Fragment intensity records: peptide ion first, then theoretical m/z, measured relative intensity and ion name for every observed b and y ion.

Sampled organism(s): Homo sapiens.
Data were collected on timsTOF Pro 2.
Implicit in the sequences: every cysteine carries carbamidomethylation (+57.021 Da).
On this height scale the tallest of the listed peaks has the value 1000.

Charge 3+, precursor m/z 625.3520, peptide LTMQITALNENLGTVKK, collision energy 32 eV
<pre>
{645.429, 1000} = y6
{532.345, 894} = y5
{593.843, 880} = y11(2+)
{1287.727, 787} = y12
{700.909, 680} = y13(2+)
{888.515, 626} = y8
{1002.558, 600} = y9
{644.367, 573} = y12(2+)
{1186.679, 547} = y11
{1115.642, 480} = y10
{759.472, 360} = y7
{688.370, 347} = b6
{1115.577, 307} = b10
{558.325, 133} = y10(2+)
{872.491, 133} = b8
</pre>

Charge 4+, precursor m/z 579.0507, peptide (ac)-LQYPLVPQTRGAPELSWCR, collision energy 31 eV
<pre>
{730.857, 1000} = y12(2+)
{447.224, 635} = b3
{1015.517, 175} = y17(2+)
{1460.706, 175} = y12
{608.261, 159} = y4
</pre>

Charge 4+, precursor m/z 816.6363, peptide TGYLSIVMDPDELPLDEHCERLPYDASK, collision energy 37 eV
<pre>
{322.140, 1000} = b3
{1142.531, 896} = y19(2+)
{915.428, 878} = y15(2+)
{949.510, 557} = y8
{866.902, 530} = y14(2+)
{435.224, 522} = b4
{1422.665, 522} = b24(2+)
{522.256, 409} = b5
{971.970, 391} = y16(2+)
{420.209, 339} = y4
{752.846, 339} = y12(2+)
{810.360, 339} = y13(2+)
{1375.642, 296} = y11
{635.340, 270} = b6
{1200.045, 252} = y20(2+)
{1265.565, 235} = y21(2+)
{1581.742, 226} = y27(2+)
{980.476, 209} = b9
{1036.491, 200} = y17(2+)
{680.325, 191} = y6
{865.449, 113} = b8
{1504.685, 113} = y12
{734.408, 104} = b7
{305.182, 87} = y3
{1094.005, 87} = y18(2+)
</pre>

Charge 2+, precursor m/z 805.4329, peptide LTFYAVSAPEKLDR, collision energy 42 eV
<pre>
{915.489, 1000} = y8
{596.308, 502} = b5
{1085.595, 392} = y10
{531.325, 368} = y4
{828.457, 325} = y7
{1395.727, 282} = y12
{660.367, 278} = y5
{1014.558, 215} = y9
{757.420, 191} = y6
{403.230, 187} = y3
{1248.658, 177} = y11
{695.376, 167} = b6
{525.271, 144} = b4
{1496.774, 105} = y13
{362.207, 96} = b3
{1435.747, 48} = b13
</pre>

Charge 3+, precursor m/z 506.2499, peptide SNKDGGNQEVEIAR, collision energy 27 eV
<pre>
{587.351, 1000} = y5
{488.283, 822} = y4
{359.240, 542} = y3
{716.394, 424} = y6
{1158.502, 424} = b11
{930.391, 365} = b9
{337.149, 280} = b7(2+)
{559.247, 237} = b6
{658.334, 203} = y12(2+)
{801.349, 195} = b8
{673.290, 169} = b7
{1072.538, 102} = y10
{246.156, 93} = y2
{445.204, 85} = b4
</pre>

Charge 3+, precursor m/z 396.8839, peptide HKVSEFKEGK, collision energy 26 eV
<pre>
{333.177, 1000} = y3
{461.272, 736} = y4
{923.483, 564} = y8
{365.230, 550} = b3
{266.161, 543} = b2
{412.711, 521} = y7(2+)
{526.293, 500} = y9(2+)
{452.262, 464} = b4
{291.156, 428} = b5(2+)
{493.259, 343} = b8(2+)
{824.415, 300} = y7
{608.340, 271} = y5
{428.737, 250} = b7(2+)
{581.304, 179} = b5
{728.373, 179} = b6
{737.383, 171} = y6
</pre>

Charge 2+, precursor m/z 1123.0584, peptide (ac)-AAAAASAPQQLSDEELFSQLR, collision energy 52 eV
<pre>
{327.166, 1000} = b4
{485.235, 860} = b6
{256.129, 588} = b3
{416.262, 447} = y3
{556.273, 447} = b7
{763.446, 447} = y6
{1224.585, 447} = b13
{1223.590, 430} = y10
{650.362, 421} = y5
{503.294, 333} = y4
{288.203, 324} = y2
{398.203, 316} = b5
{1022.527, 281} = b11
{1689.844, 228} = y14
{1136.558, 219} = y9
{1021.531, 193} = y8
{909.442, 184} = b10
{1336.674, 105} = y11
</pre>

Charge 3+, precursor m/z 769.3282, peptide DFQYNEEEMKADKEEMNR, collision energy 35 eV
<pre>
{496.727, 1000} = y8(2+)
{391.161, 614} = b3
{958.412, 579} = y15(2+)
{876.880, 564} = y14(2+)
{921.409, 486} = y7
{690.816, 428} = y11(2+)
{263.103, 421} = b2
{1120.542, 421} = y9
{992.447, 414} = y8
{1022.441, 350} = y16(2+)
{461.208, 343} = y7(2+)
{678.288, 343} = y5
{403.695, 329} = y6(2+)
{549.245, 314} = y4
{1095.975, 314} = y17(2+)
{797.310, 307} = b6
{560.774, 271} = y9(2+)
{626.295, 257} = y10(2+)
{554.225, 250} = b4
{819.859, 186} = y13(2+)
{755.337, 171} = y12(2+)
{806.383, 164} = y6
{1509.667, 79} = y12
</pre>

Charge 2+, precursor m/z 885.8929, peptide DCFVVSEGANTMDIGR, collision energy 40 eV
<pre>
{522.202, 1000} = b4
{806.383, 720} = y7
{591.292, 500} = y5
{276.065, 450} = b2
{1150.516, 450} = y11
{1063.484, 350} = y10
{423.133, 280} = b3
{621.270, 250} = b5
{965.403, 110} = b9
{345.224, 100} = y3
{460.251, 100} = y4
{877.420, 100} = y8
{934.441, 100} = y9
{1249.584, 100} = y12
</pre>

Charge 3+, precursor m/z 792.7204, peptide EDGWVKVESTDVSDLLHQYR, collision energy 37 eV
<pre>
{895.458, 1000} = y15(2+)
{338.182, 922} = y2
{415.238, 833} = y6(2+)
{716.384, 778} = y5
{302.098, 700} = b3
{516.267, 678} = y8(2+)
{302.154, 667} = y4(2+)
{623.315, 633} = y10(2+)
{830.889, 633} = b15(2+)
{488.178, 556} = b4
{814.409, 544} = b7
{623.783, 522} = b11(2+)
{1245.622, 500} = y10
{466.241, 467} = y3
{1030.484, 467} = b9
{1031.527, 422} = y8
{565.801, 400} = y9(2+)
{587.246, 400} = b5
{716.833, 400} = b13(2+)
{781.876, 389} = y13(2+)
{944.495, 333} = y7
{603.300, 289} = y4
{831.410, 267} = y14(2+)
{1066.542, 267} = y18(2+)
{1433.702, 267} = y12
{944.992, 244} = y16(2+)
{1246.559, 222} = b11
{943.452, 156} = b8
{887.431, 111} = b16(2+)
</pre>